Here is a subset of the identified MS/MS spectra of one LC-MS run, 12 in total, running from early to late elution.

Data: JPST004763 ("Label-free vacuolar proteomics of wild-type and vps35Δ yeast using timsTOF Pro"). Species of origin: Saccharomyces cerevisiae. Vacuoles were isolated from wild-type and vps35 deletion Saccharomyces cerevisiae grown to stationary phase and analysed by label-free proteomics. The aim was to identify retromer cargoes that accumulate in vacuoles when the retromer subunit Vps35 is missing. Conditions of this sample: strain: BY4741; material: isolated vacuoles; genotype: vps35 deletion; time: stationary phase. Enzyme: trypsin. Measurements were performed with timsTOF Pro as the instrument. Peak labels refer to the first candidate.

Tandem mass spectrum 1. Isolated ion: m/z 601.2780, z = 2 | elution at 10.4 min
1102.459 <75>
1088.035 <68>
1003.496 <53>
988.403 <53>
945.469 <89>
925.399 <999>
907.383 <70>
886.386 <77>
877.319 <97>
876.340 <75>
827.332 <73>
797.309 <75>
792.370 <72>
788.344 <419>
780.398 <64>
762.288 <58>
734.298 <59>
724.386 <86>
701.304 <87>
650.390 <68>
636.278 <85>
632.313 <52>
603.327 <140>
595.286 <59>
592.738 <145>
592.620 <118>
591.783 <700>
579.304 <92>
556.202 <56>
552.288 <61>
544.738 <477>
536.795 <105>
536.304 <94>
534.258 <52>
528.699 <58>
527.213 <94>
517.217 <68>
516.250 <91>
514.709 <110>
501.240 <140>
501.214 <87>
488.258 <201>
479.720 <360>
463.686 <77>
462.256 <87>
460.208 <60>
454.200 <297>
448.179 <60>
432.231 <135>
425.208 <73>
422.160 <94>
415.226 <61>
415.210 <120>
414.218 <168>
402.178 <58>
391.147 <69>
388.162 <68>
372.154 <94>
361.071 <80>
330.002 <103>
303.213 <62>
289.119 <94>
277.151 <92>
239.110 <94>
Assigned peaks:
277.151 → b(2)
388.162 → internal YHS
414.218 → b(3)
425.208 → y(3)
454.200 → y(7)-H2O²⁺
501.240 → b(4)
527.213 → internal SFEY
544.738 → y(8)²⁺
701.304 → y(5)
788.344 → y(6)
907.383 → y(7)-H2O
925.399 → y(7)
Best candidate: IYHSFEYDK (prob. 99%)
Chemical formula: C57H76N12O17 | Precursor mass error: -3.1 ppm | Bonds covered: 5 of 8 | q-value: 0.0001 | From protein: SAGA complex subunit SPT7 (SPT7, P35177) | Protein's organism: Saccharomyces cerevisiae

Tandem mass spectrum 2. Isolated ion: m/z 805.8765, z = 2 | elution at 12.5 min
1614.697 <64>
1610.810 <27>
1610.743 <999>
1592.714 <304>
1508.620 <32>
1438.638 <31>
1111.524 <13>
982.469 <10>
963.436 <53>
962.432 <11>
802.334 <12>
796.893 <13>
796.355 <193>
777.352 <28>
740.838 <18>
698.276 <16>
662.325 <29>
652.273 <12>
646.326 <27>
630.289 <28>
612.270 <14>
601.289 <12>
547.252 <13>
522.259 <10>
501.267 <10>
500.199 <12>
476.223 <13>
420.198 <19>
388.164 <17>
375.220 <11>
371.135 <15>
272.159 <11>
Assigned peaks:
371.135 → b(3)-NH3
375.220 → y(3)
388.164 → b(3)
547.252 → y(9)-NH3²⁺
612.270 → b(5)-H2O
630.289 → b(5)
802.334 → b(7)
963.436 → y(8)-H2O
1610.743 → prec
Best candidate: QC[+57.0215]VLEGDYDRIDK (prob. 90%)
Chemical formula: C67H107N19O25S | Precursor mass error: -1.3 ppm | Bonds covered: 4 of 12 | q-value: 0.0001 | From protein: Vacuole morphology and inheritance protein 14 (VAC14, Q06708) | Protein's organism: Saccharomyces cerevisiae

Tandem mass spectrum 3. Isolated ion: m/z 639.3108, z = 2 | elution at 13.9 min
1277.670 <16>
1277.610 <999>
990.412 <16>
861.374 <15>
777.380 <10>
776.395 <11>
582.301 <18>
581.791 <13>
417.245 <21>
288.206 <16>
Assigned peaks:
288.206 → y(2)
417.245 → y(3)
581.791 → y(9)²⁺
776.395 → y(6)
861.374 → b(7)
990.412 → b(8)
1277.610 → prec
Best candidate: DRETMIDELR (prob. 90%)
Chemical formula: C51H88N16O20S | Precursor mass error: -0.9 ppm | Bonds covered: 4 of 9 | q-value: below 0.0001 | From protein: Phospholipid-transporting ATPase DNF2 (DNF2, Q12675) | Protein's organism: Saccharomyces cerevisiae

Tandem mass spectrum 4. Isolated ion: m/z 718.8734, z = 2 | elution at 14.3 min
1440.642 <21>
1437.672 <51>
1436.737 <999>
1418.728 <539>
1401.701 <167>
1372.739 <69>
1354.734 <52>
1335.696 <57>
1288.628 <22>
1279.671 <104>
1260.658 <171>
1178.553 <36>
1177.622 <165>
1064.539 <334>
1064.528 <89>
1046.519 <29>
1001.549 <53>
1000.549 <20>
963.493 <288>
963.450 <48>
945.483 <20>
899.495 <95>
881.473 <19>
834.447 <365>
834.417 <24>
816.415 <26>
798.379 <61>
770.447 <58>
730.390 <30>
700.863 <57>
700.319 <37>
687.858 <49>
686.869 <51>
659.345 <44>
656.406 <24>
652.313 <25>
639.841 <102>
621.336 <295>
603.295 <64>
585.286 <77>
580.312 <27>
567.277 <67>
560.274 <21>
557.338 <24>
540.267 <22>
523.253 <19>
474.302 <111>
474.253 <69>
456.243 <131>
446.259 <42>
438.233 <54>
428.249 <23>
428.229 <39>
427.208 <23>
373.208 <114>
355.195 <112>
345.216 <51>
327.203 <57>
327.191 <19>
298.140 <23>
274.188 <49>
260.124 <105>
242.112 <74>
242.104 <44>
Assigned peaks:
242.112 → b(3)-H2O
260.124 → b(3)
274.188 → y(2)
345.216 → a(4)
355.195 → b(4)-H2O
373.208 → b(4)
446.259 → a(5)
456.243 → b(5)-H2O
474.253 → b(5)
474.302 → y(4)
557.338 → y(5)-CH4SO
580.312 → y(10)-H2O²⁺
585.286 → b(6)-H2O
603.295 → b(6)
621.336 → y(5)
639.841 → y(11)²⁺
656.406 → y(6)-CH4SO
659.345 → y(12)-H2O²⁺
700.319 → b(7)-NH3
770.447 → y(7)-CH4SO
816.415 → b(8)
834.447 → y(7)
899.495 → y(8)-CH4SO
945.483 → y(8)-H2O
963.450 → b(9)
963.493 → y(8)
1046.519 → y(9)-H2O
1064.539 → y(9)
1177.622 → y(10)
1260.658 → y(11)-H2O
1335.696 → y(12)
1436.737 → prec
Best candidate: TGTLTENVM[+15.9949]TVVR (prob. 99%)
Chemical formula: C59H105N17O22S | Precursor mass error: -1.3 ppm | Bonds covered: 9 of 12 | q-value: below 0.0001 | From protein: Calcium-transporting ATPase 2 (PMC1, P38929) | Protein's organism: Saccharomyces cerevisiae

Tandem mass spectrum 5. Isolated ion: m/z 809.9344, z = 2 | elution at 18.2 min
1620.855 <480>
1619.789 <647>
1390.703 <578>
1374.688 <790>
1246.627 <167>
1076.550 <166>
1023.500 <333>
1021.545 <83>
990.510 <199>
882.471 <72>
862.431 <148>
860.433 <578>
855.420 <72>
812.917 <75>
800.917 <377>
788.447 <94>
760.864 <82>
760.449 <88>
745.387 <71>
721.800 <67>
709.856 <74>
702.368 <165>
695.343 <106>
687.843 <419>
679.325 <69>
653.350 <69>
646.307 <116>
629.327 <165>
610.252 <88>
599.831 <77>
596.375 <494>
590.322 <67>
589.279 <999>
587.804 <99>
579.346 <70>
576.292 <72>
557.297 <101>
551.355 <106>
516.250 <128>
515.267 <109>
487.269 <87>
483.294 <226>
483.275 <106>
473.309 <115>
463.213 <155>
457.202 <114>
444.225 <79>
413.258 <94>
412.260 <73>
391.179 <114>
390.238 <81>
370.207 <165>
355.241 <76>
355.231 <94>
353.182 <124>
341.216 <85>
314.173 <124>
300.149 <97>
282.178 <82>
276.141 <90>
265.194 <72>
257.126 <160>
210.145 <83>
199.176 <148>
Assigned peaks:
257.126 → internal QQ
355.231 → b(3)
370.207 → internal LQQ
391.179 → y(3)
483.294 → b(4)
579.346 → b(5)-NH3
589.279 → y(5)
596.375 → b(5)
687.843 → y(12)-H2O²⁺
702.368 → y(6)
800.917 → prec-H2O²⁺
860.433 → y(8)
1023.500 → y(9)
1246.627 → y(11)-H2O
1374.688 → y(12)-H2O
Best candidate: LLQQLYGTLPTDEK (prob. 99%)
Chemical formula: C73H119N17O24 | Precursor mass error: -4.4 ppm | Bonds covered: 7 of 13 | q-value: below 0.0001 | From protein: Origin recognition complex subunit 4 (ORC4, P54791) | Protein's organism: Saccharomyces cerevisiae

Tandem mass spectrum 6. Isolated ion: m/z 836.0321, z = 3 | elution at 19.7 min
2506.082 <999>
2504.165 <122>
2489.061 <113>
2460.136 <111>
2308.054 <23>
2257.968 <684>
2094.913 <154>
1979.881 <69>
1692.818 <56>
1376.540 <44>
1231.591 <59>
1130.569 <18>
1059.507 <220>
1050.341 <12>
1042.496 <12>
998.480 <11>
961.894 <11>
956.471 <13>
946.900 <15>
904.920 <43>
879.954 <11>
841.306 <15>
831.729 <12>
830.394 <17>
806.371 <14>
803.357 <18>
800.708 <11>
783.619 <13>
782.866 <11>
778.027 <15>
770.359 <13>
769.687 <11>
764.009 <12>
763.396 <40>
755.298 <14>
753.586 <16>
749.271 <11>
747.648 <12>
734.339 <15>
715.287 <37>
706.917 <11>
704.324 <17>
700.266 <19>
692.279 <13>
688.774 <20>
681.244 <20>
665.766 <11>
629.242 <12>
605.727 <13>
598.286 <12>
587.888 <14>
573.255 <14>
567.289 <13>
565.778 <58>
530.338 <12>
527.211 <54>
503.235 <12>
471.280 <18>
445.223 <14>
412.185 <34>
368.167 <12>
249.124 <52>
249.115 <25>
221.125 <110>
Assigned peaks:
221.125 → a(2)
249.124 → b(2)
412.185 → b(3)
527.211 → b(4)
565.778 → y(10)²⁺
681.244 → b(6)-H2O
734.339 → y(6)
782.866 → y(13)²⁺
830.394 → y(7)-NH3
946.900 → b(16)-NH3²⁺
1042.496 → y(9)-NH3
1059.507 → y(9)
1130.569 → y(10)
1231.591 → y(11)
1376.540 → b(11)
1692.818 → y(14)
1979.881 → y(17)
2094.913 → y(18)
2257.968 → y(19)
2506.082 → prec
Best candidate: TFYDGDDQFWTAPDIHYDATK (prob. 90%)
Chemical formula: C115H152N26O38 | Precursor mass error: -0.6 ppm | Bonds covered: 9 of 20 | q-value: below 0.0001 | From protein: Beta-glucan synthesis-associated protein SKN1 (SKN1, P33336) | Protein's organism: Saccharomyces cerevisiae

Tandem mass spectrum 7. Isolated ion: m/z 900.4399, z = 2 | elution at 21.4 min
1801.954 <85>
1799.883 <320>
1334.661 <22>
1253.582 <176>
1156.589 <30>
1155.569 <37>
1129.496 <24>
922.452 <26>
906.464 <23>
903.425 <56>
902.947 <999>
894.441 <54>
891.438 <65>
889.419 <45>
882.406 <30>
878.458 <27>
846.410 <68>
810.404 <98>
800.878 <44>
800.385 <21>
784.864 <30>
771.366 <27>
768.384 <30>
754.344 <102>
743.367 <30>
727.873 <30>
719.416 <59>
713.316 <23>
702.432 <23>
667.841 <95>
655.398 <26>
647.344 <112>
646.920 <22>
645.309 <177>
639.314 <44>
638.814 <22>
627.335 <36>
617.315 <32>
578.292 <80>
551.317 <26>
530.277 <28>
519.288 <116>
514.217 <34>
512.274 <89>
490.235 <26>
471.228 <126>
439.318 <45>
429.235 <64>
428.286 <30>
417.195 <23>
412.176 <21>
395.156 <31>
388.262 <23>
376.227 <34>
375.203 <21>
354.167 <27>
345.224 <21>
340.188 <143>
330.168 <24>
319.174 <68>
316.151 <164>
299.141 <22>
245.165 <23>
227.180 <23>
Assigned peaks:
316.151 → b(3)
319.174 → y(3)
429.235 → b(4)
512.274 → b(5)-H2O
519.288 → y(5)
530.277 → b(5)
578.292 → y(10)²⁺
617.315 → a(6)
645.309 → b(6)
647.344 → y(6)
800.385 → y(14)²⁺
810.404 → y(7)
889.419 → b(8)
891.438 → prec-H2O²⁺
894.441 → y(8)-NH3
1155.569 → y(10)
1253.582 → y(11)-NH3
1799.883 → prec
Best candidate: SLDLTDPFTYQSIGSR (prob. 99%)
Chemical formula: C79H122N20O28 | Precursor mass error: -4.7 ppm | Bonds covered: 10 of 15 | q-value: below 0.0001 | From protein: Regulator of V-ATPase in vacuolar membrane protein 1 (RAV1, P47104) | Protein's organism: Saccharomyces cerevisiae

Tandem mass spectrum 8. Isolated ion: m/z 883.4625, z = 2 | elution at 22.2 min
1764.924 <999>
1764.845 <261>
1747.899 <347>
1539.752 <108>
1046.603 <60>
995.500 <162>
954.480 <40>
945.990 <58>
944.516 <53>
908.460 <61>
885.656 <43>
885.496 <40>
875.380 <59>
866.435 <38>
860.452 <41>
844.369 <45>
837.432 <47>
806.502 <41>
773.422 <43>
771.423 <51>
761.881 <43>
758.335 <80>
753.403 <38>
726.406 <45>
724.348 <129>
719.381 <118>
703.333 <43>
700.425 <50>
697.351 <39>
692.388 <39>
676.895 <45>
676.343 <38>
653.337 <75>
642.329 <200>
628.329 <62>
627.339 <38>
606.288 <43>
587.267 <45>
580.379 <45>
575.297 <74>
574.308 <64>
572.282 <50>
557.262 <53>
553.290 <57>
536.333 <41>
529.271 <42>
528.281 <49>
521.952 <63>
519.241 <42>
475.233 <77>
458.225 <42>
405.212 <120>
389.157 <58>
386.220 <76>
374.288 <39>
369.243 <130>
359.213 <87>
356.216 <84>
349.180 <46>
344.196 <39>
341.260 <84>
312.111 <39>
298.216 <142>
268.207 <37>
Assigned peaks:
356.216 → b(3)
405.212 → y(3)-H2O
724.348 → y(6)
771.423 → b(7)
837.432 → y(7)
908.460 → y(8)
995.500 → y(9)
1539.752 → y(14)
Best candidate: LLETNTVSALDSVFEK (prob. 90%)
Chemical formula: C78H128N18O28 | Precursor mass error: -2.3 ppm | Bonds covered: 6 of 15 | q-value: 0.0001 | From protein: Inner kinetochore subunit OKP1 (OKP1, P53298) | Protein's organism: Saccharomyces cerevisiae

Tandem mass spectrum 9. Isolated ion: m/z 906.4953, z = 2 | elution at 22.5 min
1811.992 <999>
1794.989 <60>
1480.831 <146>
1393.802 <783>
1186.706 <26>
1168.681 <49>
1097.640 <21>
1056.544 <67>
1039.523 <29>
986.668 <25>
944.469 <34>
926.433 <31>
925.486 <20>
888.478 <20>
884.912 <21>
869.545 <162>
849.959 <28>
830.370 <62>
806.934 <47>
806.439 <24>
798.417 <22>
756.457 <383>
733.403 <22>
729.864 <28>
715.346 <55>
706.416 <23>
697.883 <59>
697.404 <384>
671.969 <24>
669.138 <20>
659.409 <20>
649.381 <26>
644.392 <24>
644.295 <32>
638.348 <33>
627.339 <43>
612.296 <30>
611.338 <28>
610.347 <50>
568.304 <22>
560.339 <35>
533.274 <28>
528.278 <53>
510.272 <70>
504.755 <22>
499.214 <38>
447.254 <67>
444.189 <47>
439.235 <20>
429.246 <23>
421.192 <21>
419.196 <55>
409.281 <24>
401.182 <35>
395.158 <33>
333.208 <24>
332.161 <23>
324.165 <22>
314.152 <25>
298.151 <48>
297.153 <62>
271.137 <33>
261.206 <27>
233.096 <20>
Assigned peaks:
297.153 → internal PQA
314.152 → b(3)-H2O
332.161 → b(3)
333.208 → y(3)
401.182 → b(4)-H2O
419.196 → b(4)
429.246 → y(4)-H2O
444.189 → internal MSPQ
447.254 → y(4)
560.339 → y(5)
638.348 → internal PQADIL
644.295 → b(6)
659.409 → y(6)
697.404 → y(13)²⁺
715.346 → b(7)
756.457 → y(7)
806.439 → y(15)²⁺
830.370 → b(8)
849.959 → y(16)²⁺
869.545 → y(8)
926.433 → b(9)-NH3
1039.523 → b(10)-NH3
1056.544 → b(10)
1097.640 → y(10)
1168.681 → y(11)
1393.802 → y(13)
1480.831 → y(14)
1811.992 → prec
Best candidate: ISMSPQADILPVINSVK (prob. 99%)
Chemical formula: C80H138N20O25S | Precursor mass error: -5.6 ppm | Bonds covered: 13 of 16 | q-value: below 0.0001 | From protein: Protein HIR2 (HIR2, P32480) | Protein's organism: Saccharomyces cerevisiae

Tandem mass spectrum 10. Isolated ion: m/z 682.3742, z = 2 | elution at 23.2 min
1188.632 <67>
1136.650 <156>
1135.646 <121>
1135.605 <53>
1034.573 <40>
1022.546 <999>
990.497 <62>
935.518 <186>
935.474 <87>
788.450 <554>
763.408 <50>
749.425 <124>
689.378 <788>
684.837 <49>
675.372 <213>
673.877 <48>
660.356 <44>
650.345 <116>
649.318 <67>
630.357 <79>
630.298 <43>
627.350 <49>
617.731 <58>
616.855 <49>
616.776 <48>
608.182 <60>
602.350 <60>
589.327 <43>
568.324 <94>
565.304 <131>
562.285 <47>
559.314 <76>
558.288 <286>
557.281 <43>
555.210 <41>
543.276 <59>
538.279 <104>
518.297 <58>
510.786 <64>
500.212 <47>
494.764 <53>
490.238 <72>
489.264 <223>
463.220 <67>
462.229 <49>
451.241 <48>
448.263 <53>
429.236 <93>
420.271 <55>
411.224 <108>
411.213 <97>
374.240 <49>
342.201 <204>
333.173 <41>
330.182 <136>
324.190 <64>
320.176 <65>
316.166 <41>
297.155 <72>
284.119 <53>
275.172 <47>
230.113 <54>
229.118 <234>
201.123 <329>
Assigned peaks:
201.123 → a(2)
229.118 → b(2)
275.172 → y(2)
324.190 → b(3)-H2O
342.201 → b(3)
374.240 → y(3)
411.224 → b(4)-H2O
429.236 → b(4)
489.264 → y(4)
558.288 → b(5)-H2O
559.314 → y(10)-H2O²⁺
568.324 → y(10)²⁺
602.350 → y(5)
675.372 → b(6)
689.378 → y(6)
788.450 → y(7)
935.518 → y(8)
1022.546 → y(9)
1135.646 → y(10)
1136.650 → y(10) isotope
Best candidate: DIISFVSLDVQK (prob. 99%)
Chemical formula: C62H102N14O20 | Precursor mass error: -4.1 ppm | Bonds covered: 9 of 11 | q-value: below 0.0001 | From protein: Nucleoporin NUP170 (NUP170, P38181) | Protein's organism: Saccharomyces cerevisiae

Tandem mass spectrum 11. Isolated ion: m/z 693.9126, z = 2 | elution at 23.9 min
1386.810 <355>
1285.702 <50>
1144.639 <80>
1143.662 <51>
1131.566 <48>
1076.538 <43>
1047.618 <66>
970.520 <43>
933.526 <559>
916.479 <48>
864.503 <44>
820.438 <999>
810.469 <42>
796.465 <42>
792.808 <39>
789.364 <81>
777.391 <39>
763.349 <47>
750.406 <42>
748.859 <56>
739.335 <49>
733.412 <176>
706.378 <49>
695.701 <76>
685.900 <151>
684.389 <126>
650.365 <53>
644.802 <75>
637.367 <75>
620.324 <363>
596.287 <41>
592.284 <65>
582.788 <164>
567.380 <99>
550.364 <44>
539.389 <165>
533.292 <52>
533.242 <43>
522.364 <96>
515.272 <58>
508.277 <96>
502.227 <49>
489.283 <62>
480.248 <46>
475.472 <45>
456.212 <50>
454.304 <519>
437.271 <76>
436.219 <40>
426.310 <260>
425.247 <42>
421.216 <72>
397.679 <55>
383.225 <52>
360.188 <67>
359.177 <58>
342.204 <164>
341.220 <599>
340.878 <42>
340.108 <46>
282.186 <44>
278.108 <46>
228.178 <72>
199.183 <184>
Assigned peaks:
199.183 → a(2)
341.220 → b(3)
426.310 → a(4)
437.271 → b(4)-NH3
454.304 → b(4)
515.272 → y(5)-H2O
533.292 → y(5)
539.389 → a(5)
550.364 → b(5)-NH3
567.380 → b(5)
620.324 → y(6)
637.367 → y(12)²⁺
733.412 → y(7)
820.438 → y(8)
933.526 → y(9)
1386.810 → prec
Best candidate: ILNLLSISLSGEK (prob. 99%)
Chemical formula: C62H111N15O20 | Precursor mass error: -1.7 ppm | Bonds covered: 7 of 12 | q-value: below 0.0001 | From protein: Serine/threonine-protein kinase TOR2 (TOR2, P32600) | Protein's organism: Saccharomyces cerevisiae

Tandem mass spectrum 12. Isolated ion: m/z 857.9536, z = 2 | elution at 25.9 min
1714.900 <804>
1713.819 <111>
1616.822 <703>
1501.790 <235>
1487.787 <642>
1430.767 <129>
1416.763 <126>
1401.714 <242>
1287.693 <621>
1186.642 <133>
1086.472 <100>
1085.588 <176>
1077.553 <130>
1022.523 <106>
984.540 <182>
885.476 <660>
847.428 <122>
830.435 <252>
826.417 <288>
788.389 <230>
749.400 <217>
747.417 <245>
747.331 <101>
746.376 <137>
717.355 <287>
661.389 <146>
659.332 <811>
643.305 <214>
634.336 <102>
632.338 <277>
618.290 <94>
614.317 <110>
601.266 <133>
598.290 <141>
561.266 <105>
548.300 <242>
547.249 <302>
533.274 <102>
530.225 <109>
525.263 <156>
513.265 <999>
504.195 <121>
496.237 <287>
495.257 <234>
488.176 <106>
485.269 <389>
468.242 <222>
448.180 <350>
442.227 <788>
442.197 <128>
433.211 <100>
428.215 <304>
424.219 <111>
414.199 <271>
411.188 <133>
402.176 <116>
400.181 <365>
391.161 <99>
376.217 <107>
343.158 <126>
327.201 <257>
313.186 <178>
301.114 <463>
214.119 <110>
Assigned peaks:
214.119 → b(2)
313.186 → b(3)
411.188 → b(4)-NH3
428.215 → b(4)
495.257 → y(9)-NH3²⁺
525.263 → b(5)
634.336 → y(6)
747.417 → y(7)
1077.553 → y(10)
1287.693 → y(12)
1501.790 → y(14)
1714.900 → prec
Best candidate: NVVDPLAQMISLASEK (prob. 90%)
Chemical formula: C74H127N19O25S | Precursor mass error: -2.6 ppm | Bonds covered: 7 of 15 | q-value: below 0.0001 | From protein: Uncharacterized protein TRE1 (TRE1, Q08919) | Protein's organism: Saccharomyces cerevisiae